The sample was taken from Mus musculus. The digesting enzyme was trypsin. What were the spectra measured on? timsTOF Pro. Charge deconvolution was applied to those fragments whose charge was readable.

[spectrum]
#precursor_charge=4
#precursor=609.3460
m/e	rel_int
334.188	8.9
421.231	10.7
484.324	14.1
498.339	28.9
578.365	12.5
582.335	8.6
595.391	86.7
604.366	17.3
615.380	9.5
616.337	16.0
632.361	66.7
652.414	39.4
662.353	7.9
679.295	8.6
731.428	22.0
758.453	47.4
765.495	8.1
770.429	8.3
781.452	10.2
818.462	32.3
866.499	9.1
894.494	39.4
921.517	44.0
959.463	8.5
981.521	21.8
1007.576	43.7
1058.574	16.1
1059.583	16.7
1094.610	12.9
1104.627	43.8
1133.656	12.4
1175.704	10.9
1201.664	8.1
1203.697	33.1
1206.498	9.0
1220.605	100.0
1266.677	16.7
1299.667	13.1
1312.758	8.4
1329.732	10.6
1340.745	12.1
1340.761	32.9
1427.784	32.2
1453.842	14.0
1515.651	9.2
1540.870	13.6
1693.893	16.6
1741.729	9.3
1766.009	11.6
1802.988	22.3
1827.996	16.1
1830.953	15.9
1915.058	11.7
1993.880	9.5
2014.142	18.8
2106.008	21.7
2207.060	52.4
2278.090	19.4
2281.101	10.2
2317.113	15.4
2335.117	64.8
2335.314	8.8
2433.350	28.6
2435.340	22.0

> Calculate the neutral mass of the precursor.
2433.355 Da, found by subtracting 1.00728 from the m/z and multiplying the difference by 4.

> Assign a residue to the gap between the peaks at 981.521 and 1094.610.
The two peaks differ by 113.089; this matches leucine or isoleucine (L/I), residue mass 113.084.

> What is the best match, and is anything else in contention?
LQRPHVYLPVHLYGQLVHHK (confidence 0.99)

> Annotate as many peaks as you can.
y3 at 421.231, y7 at 818.462, y8 at 981.521, y9 at 1094.610, y10++ at 616.337, y12 at 1427.784, y13 at 1540.870, y15 at 1802.988, b5 at 632.361, b6 at 731.428, b7 at 894.494, b8 at 1007.576, b9 at 1104.627, b10 at 1203.697, b11 at 1340.761, b12 at 1453.842, b16 at 1915.058, b17 at 2014.142, a5 at 604.366, a7 at 866.499, a10 at 1175.704, a11 at 1312.758, internal PHV at 334.188